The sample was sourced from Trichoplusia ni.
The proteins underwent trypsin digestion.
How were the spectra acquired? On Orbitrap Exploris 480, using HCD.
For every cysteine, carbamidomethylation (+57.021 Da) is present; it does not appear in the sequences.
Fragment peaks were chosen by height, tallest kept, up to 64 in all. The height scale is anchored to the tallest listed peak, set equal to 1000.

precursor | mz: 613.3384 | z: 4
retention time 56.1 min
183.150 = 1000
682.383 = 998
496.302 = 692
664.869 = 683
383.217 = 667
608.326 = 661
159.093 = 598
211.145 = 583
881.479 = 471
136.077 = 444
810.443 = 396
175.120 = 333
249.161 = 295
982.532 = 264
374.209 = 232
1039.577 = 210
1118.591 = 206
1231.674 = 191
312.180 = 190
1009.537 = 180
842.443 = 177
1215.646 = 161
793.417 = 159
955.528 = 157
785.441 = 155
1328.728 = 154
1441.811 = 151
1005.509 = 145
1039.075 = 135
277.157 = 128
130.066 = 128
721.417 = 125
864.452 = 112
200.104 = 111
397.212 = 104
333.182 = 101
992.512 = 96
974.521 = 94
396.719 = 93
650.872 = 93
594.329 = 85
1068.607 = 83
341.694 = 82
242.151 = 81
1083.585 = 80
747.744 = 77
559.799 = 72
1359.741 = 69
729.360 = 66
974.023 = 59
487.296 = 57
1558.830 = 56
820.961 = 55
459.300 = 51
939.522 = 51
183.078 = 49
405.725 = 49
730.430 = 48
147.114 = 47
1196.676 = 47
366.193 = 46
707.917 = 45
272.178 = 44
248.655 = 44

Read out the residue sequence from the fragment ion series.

The precursor has m/z 613.3384 and charge 4+, which gives a neutral mass of 2449.324 Da.

y-ion series, C-terminus onward, starting at 19.018 (water plus a proton):
y1 175.120: +156.102 = R
y2 312.180: +137.060 = H
y3 383.217: +71.037 = A
y4 496.302: +113.085 = L/I
y5 682.383: +186.081 = W
y6 810.443: +128.060 = Q
y7 881.479: +71.036 = A
y8 1009.537: +128.058 = Q
Remainder from the last y ion to MH+: 1440.79 = an open gap

b ions, from the N-terminus, starting at a proton (1.007):
b2 211.145: +210.138 = a gap that could be L/I + P
b3 374.209: +163.064 = Y
b4 487.296: +113.087 = L/I
b ion 1215.646: +728.350 = an open gap
b ion 1328.728: +113.082 = L/I
b ion 1441.811: +113.083 = L/I

Reading, N- to C-terminus: (210.138 Da)YL(728.350 Da)LLQAQWLAHR (unresolved stretches are given as masses). L stands for leucine or isoleucine, which have the same mass.

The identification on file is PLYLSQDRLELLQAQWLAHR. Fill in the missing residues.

The gap of 210.138 is PL, calculated 210.137.
The gap of 728.350 is SQDRLE, calculated 728.345.
The whole peptide comes to 2449.323 Da, against 2449.324 measured.

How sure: 99%
Fragment matches: 175.120 (y1), 312.180 (y2), 383.217 (y3), 496.302 (y4), 248.655 (y4²⁺), 682.383 (y5), 341.694 (y5²⁺), 810.443 (y6), 405.725 (y6²⁺), 881.479 (y7), 1009.537 (y8), 982.532 (y16²⁺), 1039.075 (y17²⁺), 211.145 (b2), 374.209 (b3), 487.296 (b4), 1215.646 (b10), 608.326 (b10²⁺), 1328.728 (b11), 664.869 (b11²⁺), 1441.811 (b12), 721.417 (b12²⁺), 785.441 (b13²⁺), 820.961 (b14²⁺), 366.193 (y3-NH3), 333.182 (y5-NH3²⁺), 793.417 (y6-NH3), 397.212 (y6-NH3²⁺), 864.452 (y7-NH3), 992.512 (y8-NH3), 974.023 (y16-NH3²⁺), 183.150 (a2), 459.300 (a4), 200.104 (internal-QA), 242.151 (internal-LQ), 249.161 (internal-LY-CO), 277.157 (internal-LY), 136.077 (imm Y), 159.093 (imm W), 974.521 (y16-NH3²⁺ iso1), 1039.577 (y17²⁺ iso1)